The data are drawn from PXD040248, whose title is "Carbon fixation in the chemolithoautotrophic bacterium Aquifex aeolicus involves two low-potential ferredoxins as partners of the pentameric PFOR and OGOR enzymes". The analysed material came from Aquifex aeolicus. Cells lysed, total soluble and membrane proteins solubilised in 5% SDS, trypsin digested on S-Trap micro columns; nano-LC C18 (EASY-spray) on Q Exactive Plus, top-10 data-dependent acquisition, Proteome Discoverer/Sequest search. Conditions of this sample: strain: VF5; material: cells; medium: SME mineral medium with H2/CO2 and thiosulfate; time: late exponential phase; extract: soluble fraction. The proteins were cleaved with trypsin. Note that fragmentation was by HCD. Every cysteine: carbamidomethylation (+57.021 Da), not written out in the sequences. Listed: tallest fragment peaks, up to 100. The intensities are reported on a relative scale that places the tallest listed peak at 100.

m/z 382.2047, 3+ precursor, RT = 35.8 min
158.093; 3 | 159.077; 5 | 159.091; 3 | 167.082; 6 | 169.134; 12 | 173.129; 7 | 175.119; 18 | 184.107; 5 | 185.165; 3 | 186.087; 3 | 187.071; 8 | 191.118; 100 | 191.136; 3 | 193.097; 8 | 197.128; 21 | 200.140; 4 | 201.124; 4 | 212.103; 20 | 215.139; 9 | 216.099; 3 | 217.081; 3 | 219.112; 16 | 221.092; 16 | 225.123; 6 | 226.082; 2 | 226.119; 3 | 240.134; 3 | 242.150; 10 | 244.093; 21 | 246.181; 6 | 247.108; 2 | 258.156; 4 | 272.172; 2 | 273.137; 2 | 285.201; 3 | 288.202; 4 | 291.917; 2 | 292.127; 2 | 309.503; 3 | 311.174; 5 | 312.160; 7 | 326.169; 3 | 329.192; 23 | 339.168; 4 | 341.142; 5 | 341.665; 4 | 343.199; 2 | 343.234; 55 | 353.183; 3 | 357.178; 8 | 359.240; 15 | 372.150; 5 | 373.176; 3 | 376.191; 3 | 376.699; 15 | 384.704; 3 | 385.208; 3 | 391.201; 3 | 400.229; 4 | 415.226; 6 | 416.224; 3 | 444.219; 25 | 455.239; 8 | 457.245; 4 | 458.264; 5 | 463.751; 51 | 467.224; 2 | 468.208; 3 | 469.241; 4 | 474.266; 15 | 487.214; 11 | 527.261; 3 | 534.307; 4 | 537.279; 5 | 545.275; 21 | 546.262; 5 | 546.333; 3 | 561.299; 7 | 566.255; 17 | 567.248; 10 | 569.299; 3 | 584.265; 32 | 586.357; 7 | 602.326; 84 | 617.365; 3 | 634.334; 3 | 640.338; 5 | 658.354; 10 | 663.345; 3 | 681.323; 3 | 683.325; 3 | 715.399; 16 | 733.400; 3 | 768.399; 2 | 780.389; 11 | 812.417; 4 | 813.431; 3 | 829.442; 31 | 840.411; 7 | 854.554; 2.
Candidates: {"AFPNEKDPVK": "99%"}
PTMs: none
Calculated monoisotopic mass: 1143.5924 Da
Mass error: -0.1 ppm
Intensity explained: 37%
Backbone bonds with an ion: 8 of 9
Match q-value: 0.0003
Source protein: Cytochrome c peroxidase (cpx, O66533)
Position in protein: 161-170
Species: Aquifex aeolicus
Residues whose order the peaks leave open: V9-K10
Peak annotations:
246.181 y2
343.234 y3
458.264 y4
586.357 y5
715.399 y6
829.442 y7
415.226 y7^2
463.751 y8^2
309.503 y8^3
537.279 y9^2
219.112 b2
812.417 y7-NH3
455.239 y8-NH3^2
191.118 a2
469.241 internal PNEK
487.214 internal NEKD
584.265 internal PNEKD
681.323 internal PNEKDP
Another precursor seems to contribute: YGADALR [z=2] - y1 175.119, b2 221.092, y2 288.202, b3 292.127, y3 359.240, y4 474.266, y6 602.326